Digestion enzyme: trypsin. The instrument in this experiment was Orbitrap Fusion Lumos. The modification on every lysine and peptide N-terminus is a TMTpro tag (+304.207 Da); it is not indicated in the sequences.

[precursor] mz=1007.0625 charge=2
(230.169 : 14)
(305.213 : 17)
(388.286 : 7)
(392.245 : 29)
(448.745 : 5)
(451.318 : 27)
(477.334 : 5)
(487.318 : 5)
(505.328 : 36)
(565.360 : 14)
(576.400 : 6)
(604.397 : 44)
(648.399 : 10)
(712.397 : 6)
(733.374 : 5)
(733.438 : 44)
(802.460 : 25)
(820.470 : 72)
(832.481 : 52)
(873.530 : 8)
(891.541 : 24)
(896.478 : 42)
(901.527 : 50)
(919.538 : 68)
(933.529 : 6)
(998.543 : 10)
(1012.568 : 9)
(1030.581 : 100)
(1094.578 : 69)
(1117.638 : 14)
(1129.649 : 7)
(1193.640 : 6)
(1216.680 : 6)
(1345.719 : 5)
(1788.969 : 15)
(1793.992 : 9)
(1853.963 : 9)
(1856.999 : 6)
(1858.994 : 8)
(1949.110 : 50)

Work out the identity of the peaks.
{"305.213": "tag ion", "392.245": "b1", "451.318": "y1", "477.334": "a2", "487.318": "b2-H2O", "505.328": "b2", "565.360": "y2", "576.400": "a3", "604.397": "b3", "648.399": "y3-CH4SO", "712.397": "y3", "733.438": "b4", "802.460": "b5-H2O", "820.470": "b5", "832.481": "y5-CH4SO", "891.541": "a6", "896.478": "y5", "901.527": "b6-H2O", "919.538": "b6", "933.529": "y6-CH4SO", "998.543": "parent-NH3^2+", "1030.581": "y7-CH4SO", "1094.578": "y7", "1117.638": "b8", "1129.649": "y8-CH4SO", "1193.640": "y8", "1216.680": "y9-CH4SO", "1345.719": "y10-CH4SO"}

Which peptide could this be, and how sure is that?
SLVESVPTPSM[Oxidation]NK (near certain, 99%)

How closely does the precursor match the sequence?
From the calculated m/z, 1007.0627, an error of -0.2 ppm follows.

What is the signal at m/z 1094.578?
The ion at m/z 1094.578 is y7, corresponding to the last 7 residues (PTPSMNK), charge 1+.

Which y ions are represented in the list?
y1, y2, y3, y5, y7 and y8.